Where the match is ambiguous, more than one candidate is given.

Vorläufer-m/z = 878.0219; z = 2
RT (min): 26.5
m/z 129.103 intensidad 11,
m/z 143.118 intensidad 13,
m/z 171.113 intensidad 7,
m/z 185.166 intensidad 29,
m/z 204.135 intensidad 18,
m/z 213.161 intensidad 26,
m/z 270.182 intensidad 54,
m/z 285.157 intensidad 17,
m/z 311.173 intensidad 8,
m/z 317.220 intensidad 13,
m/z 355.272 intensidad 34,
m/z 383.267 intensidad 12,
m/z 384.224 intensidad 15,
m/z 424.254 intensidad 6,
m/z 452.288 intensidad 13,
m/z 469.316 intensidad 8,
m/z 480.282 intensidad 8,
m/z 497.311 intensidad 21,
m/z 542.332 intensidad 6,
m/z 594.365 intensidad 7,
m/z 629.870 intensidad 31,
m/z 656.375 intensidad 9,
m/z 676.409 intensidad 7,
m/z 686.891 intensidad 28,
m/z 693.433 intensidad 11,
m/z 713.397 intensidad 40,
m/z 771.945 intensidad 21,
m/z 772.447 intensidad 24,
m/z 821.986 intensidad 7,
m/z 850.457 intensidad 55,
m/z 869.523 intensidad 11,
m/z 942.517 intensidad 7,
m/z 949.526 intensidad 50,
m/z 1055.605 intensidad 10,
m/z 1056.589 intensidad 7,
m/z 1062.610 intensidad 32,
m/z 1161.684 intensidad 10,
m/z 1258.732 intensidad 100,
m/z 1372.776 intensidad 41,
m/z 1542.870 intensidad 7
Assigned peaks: 204.14 [y2 +GK]; 317.22 [y3 +I]; 542.33 [y5 +PQ]; 656.38 [y7 +GG]; 713.40 [y8 +G]; 850.46 [y9 +H]; 949.53 [y10 +V]; 1062.61 [y11 +I]; 1161.68 [y12 +V]; 1258.73 [y13 +P]; 629.87 [y13²⁺]; 1372.78 [y14 +N]; 686.89 [y14²⁺]; 1542.87 [y16 +GI]; 771.95 [y16²⁺]; 213.16 [b2 +LV]; 270.18 [b3 +G]; 383.27 [b4 +I]; 497.31 [b5 +N]; 594.37 [b6 +P]; 693.43 [b7 +V]; 129.10 [y1-H2O]; 480.28 [b5-NH3]; 676.41 [b7-NH3]; 185.17 [a2]; 355.27 [a4]; 469.32 [a5]; 143.12 [int GI-CO]; 171.11 [int GI]; 285.16 [int GIN]; 311.17 [int NPV]; 384.22 [int VGIN]; 772.45 [y16²⁺ 13C]
Top candidate: LVGINPVIVHGGGPQIGK
Probability correct: 99%
PTMs: none
Molecular formula: C80H135N23O21
Precursor error: +5.1 ppm
Intensity explained: 93%
Bond coverage: 13 of 17
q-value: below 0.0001
Neutral mass: 1754.029 Da
Residues whose order the peaks leave open: L1-V2, P14-Q15, G17-K18

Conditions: The study covers Nitratidesulfovibrio vulgaris str. Hildenborough and Methanococcus maripaludis S2. Sample conditions: material: whole cells; medium: CCMA medium, anaerobic, 37 °C; time: stationary phase. Digestion: trypsin. Fragmentation: HCD; instrument: Orbitrap Exploris 480.